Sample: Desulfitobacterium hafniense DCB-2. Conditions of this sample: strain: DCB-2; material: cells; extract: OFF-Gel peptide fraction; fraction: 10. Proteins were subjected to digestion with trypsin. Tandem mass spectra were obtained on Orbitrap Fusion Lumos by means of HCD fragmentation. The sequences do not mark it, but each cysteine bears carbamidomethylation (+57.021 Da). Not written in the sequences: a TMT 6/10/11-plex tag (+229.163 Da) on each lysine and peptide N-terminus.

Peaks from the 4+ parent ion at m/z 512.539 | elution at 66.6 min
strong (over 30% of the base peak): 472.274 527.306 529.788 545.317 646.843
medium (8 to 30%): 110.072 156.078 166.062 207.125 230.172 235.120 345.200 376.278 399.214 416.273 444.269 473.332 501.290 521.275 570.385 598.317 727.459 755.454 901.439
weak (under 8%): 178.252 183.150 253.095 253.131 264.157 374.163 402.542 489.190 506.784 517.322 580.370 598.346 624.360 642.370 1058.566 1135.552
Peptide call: DVTPIPHN[Deamidated]GCRPPK (prob. 99%)
Matched intensity: 86% | Source protein: Small ribosomal subunit protein uS11 (rpsK, B8G1Z2) | Location: 112-125 | Protein's organism: Desulfitobacterium hafniense | Neutral mass: 2046.127 Da
Peak labels: b3 545.317, y7++ 529.788, y6++ 472.274, b3-H2O 527.306, y9++ 646.843, b2 444.269, int. PH 235.120, y3 570.385, b5 755.454, imm H 110.072, b1 345.200, y8++ 598.317, y1 376.278, a5 727.459, tag ion 230.172, y8+++ 399.214, y2 473.332, int. PH-CO 207.125, a2 416.273, y7-NH3++ 521.275, y7 1058.566, a3 517.322, int. N[Deamidated]GCR 489.190, b4-H2O 624.360, int. GCR 374.163, int. HN[Deamidated] 253.095, b4 642.370